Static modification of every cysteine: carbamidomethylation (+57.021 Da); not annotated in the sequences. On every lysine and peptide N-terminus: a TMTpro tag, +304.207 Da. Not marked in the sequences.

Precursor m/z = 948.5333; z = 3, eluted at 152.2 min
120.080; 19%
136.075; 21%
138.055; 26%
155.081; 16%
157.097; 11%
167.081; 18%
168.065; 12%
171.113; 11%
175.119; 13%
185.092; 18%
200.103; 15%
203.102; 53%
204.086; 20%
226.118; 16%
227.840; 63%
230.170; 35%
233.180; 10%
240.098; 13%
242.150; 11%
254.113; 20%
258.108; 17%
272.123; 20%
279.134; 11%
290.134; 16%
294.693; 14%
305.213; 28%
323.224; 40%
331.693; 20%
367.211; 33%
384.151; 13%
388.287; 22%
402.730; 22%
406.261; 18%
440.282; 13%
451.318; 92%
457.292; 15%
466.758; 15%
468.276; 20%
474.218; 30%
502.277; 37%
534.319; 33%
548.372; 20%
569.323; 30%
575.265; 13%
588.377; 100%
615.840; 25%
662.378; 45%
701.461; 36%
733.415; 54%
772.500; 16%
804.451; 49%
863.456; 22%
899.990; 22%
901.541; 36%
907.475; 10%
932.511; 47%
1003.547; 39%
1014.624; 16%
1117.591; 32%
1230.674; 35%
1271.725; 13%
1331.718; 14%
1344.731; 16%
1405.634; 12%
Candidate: TQQAAQANITLQEQIEAIHK - 0.99
Modified residues: only the fixed ones | Molecular formula: C111[13C]14H209N31[15N]4O39 | Monoisotopic mass: 2842.5798 Da | Explained intensity: 47% | Protein match: Splicing factor 3A subunit 1 (SF3A1, Q15459) | Protein positions: 512-531 | Taxon: Homo sapiens | Neutral mass: 2842.578 Da | Order not fixed by the main ion series: L11-Q12, E13-Q14
Labelled peaks: y2 588.38; y1 451.32; b4 733.42; b5 804.45; b6 932.51; b3 662.38; b7 1003.55; y3 701.46; y5 901.54; b9 1230.67; b2 534.32; b8 1117.59; cleaved tag 305.21; b1 406.26; int QE 258.11; y4 772.50; y6 1014.62; int QA 200.10; b10 1331.72; y2++ 294.69; int QE-H2O 240.10; y8 1271.73; int LQ 242.15

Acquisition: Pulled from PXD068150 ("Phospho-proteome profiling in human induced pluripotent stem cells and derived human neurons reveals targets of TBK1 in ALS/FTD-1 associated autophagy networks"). The sample comes from Homo sapiens. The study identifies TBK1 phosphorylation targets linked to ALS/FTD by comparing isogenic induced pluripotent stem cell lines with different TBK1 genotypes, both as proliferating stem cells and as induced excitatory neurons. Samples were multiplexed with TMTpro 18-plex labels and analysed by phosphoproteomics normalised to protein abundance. Recorded for this sample: method: TMTpro 18-plex, Orbitrap HCD MS2. Protease for the digest: trypsin. For these spectra the fragmentation method was HCD.